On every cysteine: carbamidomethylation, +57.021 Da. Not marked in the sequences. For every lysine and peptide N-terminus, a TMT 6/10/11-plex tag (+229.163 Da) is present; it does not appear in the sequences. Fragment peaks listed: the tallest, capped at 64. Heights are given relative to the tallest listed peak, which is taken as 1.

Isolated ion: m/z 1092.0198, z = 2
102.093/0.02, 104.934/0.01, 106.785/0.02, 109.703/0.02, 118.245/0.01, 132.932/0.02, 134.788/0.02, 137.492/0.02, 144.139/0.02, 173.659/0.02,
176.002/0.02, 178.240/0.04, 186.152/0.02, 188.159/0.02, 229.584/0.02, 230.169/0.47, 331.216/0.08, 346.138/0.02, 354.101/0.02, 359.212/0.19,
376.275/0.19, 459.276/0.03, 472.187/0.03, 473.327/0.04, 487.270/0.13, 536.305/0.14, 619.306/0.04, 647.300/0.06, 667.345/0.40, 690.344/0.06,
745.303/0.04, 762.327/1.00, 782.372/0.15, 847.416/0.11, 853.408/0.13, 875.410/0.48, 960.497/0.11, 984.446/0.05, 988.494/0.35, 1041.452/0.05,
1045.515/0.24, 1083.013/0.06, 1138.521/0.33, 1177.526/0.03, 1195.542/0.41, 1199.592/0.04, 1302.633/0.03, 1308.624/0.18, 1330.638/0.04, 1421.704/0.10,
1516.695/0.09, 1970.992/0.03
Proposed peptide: EQCDLLGPGMADMCK
Conf.: 99%
Alternative assignments: none found
Monoisotopic mass: 2182.0296 Da; Precursor error: -2.1 ppm; Bond coverage: 13 of 14; Source protein: Prosaposin (PSAP, A0ABI7YHN0); Residues: 275-289; Organism: Felis catus; Residues whose order the peaks leave open: P8-G9
Labelled peaks:
102.093/0.02 [unknown], 104.934/0.01 [unknown], 106.785/0.02 [unknown], 109.703/0.02 [unknown], 118.245/0.01 [unknown], 132.932/0.02 [unknown], 134.788/0.02 [unknown], 137.492/0.02 [unknown], 144.139/0.02 [unknown], 173.659/0.02 [unknown],
176.002/0.02 [unknown], 178.240/0.04 [unknown], 186.152/0.02 [unknown], 188.159/0.02 [unknown], 229.584/0.02 [unknown], 230.169/0.47 [whole tag], 331.216/0.08 [a1+], 346.138/0.02 [unknown], 354.101/0.02 [unknown], 359.212/0.19 [b1+],
376.275/0.19 [y1+], 459.276/0.03 [a2+], 472.187/0.03 [PGMAD internal], 473.327/0.04 [unknown], 487.270/0.13 [b2+], 536.305/0.14 [y2+], 619.306/0.04 [a3+], 647.300/0.06 [b3+], 667.345/0.40 [y3+], 690.344/0.06 [unknown],
745.303/0.04 [b4-NH3+], 762.327/1.00 [b4+], 782.372/0.15 [y4+], 847.416/0.11 [a5+], 853.408/0.13 [y5+], 875.410/0.48 [b5+], 960.497/0.11 [a6+], 984.446/0.05 [y6+], 988.494/0.35 [b6+], 1041.452/0.05 [unknown],
1045.515/0.24 [b7+], 1083.013/0.06 [p-H2O++], 1138.521/0.33 [y8+], 1177.526/0.03 [y9-H2O+], 1195.542/0.41 [y9+], 1199.592/0.04 [b9+], 1302.633/0.03 [a10+], 1308.624/0.18 [y10+], 1330.638/0.04 [b10+], 1421.704/0.10 [y11+],
1516.695/0.09 [b12+], 1970.992/0.03 [unknown]

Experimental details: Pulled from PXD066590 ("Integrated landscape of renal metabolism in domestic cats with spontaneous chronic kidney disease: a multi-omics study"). Organism: Felis catus. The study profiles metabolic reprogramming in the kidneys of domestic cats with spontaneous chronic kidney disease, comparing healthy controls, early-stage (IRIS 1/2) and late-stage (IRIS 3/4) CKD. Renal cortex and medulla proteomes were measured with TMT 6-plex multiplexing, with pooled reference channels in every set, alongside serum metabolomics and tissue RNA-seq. Conditions of this sample: material: kidney cortex. The peptides come from proteins digested with trypsin. Mass spectrometer used: Orbitrap Fusion Lumos.